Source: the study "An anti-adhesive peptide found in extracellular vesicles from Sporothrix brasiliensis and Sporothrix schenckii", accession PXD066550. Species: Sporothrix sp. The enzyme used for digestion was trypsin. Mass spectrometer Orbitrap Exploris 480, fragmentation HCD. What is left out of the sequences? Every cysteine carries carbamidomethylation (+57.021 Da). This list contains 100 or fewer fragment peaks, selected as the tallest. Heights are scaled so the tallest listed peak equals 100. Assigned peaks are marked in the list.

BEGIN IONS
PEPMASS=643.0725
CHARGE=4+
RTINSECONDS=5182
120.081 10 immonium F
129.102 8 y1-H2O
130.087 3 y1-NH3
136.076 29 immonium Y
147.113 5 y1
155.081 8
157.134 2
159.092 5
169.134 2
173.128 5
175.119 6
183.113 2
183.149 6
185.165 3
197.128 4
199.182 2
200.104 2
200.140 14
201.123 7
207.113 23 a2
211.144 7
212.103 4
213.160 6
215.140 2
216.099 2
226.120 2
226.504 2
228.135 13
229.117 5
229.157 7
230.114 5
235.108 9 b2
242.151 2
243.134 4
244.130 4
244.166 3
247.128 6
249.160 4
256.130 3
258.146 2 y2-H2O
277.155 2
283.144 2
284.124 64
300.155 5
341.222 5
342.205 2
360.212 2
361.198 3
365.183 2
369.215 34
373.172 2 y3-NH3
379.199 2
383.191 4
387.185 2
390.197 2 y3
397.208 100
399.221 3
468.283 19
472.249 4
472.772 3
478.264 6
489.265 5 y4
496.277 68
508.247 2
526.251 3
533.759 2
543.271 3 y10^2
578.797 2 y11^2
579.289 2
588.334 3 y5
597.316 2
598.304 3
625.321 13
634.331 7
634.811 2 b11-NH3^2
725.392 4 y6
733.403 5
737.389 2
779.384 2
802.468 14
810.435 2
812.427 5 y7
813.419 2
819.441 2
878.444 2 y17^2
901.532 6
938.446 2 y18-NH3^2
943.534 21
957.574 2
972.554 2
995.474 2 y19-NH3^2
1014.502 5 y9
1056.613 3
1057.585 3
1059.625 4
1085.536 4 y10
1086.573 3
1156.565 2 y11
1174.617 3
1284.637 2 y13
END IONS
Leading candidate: AYINTNHPNFLGAAAAMSHVVNEK (almost certain)
Modifications: none
Formula: C113H173N33O34S
Share of listed intensity explained: 19%
Bond coverage: 12 of 23
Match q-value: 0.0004
Order not fixed by the main ion series: A1-Y2, I3-H7, P8-L11, G12-A13, A16-M17, N22-E23